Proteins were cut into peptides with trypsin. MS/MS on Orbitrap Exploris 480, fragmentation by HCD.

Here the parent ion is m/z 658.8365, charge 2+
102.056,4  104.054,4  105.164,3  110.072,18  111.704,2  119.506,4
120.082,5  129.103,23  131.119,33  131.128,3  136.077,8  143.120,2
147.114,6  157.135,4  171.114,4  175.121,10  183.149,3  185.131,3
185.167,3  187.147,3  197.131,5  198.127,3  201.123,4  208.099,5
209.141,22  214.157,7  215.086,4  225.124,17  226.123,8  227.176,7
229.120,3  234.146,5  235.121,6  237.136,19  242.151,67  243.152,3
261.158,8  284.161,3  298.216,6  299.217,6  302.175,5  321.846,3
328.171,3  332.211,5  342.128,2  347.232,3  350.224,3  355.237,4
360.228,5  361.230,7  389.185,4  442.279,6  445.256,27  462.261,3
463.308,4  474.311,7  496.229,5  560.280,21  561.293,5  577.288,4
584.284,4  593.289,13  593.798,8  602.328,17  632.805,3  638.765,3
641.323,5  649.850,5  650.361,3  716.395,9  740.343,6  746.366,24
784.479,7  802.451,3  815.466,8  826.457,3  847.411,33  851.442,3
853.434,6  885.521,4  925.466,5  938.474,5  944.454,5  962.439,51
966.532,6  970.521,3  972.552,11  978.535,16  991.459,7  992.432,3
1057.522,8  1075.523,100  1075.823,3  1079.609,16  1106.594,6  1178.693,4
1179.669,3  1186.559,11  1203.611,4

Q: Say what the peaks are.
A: 175.121 is y1, 445.256 is y4, 560.280 is y5, 746.366 is y6, 847.411 is y7, 962.439 is y8, 1075.523 is y9, 242.151 is b2, 355.237 is b3, 1057.522 is y9-H2O, 1186.559 is y10-NH3, 593.289 is y10-H2O^2+, 225.124 is b2-NH3, 214.157 is a2, 201.123 is LD-CO internal, 229.120 is LD internal

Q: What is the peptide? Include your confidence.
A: LQLDTWDGNVR
Reliability: secure, 99%
Competing matches: nothing close
Another precursor seems to contribute: HVLIIYDDLSK (2+), giving 147.114 is y1, 234.146 is y2, 237.136 is b2, 347.232 is y3, 350.224 is b3, 462.261 is y4, 463.308 is b4, 577.288 is y5, 853.434 is y7, 1079.609 is y9